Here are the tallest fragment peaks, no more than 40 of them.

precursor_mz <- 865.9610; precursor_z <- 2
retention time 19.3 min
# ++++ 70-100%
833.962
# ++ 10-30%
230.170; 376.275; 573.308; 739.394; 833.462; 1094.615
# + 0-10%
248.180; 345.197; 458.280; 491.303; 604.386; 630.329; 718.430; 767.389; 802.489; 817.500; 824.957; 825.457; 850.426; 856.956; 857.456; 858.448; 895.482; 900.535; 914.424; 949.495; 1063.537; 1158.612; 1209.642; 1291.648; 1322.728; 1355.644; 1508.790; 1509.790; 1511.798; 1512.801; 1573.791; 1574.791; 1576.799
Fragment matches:
376.275  y1 +K[+229.1629]
491.303  y2 +D
604.386  y3 +L
718.430  y4 +N
817.500  y5 +V
1158.612  y8 +GHM[+15.9949]
345.197  b1 +[+229.1629]-D
458.280  b2 +I
573.308  b3 +D
630.329  b4 +G
767.389  b5 +H
914.424  b6 +M[+15.9949]
1355.644  b10
900.535  y6-CH4SO
1094.615  y8-CH4SO
1209.642  y9-CH4SO
1322.728  y10-CH4SO
850.426  b6-CH4SO
949.495  b7-CH4SO
1063.537  b8-CH4SO
1291.648  b10-CH4SO
739.394  a5
833.962  p-CH4SO^2
856.956  p-H2O^2
230.170  intact tag
857.456  p-H2O^2 iso1
Top candidate: [+229.1629]-DIDGHM[+15.9949]VNLDK[+229.1629]
Chance of being right: 0.99
PTMs: a TMT 6/10/11-plex tag on the N-terminus, oxidation on M6 and a TMT 6/10/11-plex tag on K11; Formula: C68[13C]8H125N17[15N]2O24S; Theoretical neutral mass: 1729.9075 Da; Precursor error: -0.0 ppm; Intensity explained: 79%; Source protein: Phospholipid hydroperoxide glutathione peroxidase GPX4 (GPX4, P36969)

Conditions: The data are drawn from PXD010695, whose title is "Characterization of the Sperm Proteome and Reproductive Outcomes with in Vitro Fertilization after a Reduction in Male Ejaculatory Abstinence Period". Derived from Homo sapiens. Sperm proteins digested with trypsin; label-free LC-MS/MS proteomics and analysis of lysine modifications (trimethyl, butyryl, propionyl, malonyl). Sample details: material: sperm from semen; clinical group: normal. The proteins were cleaved with trypsin. Fragmentation: HCD; instrument: Orbitrap Fusion.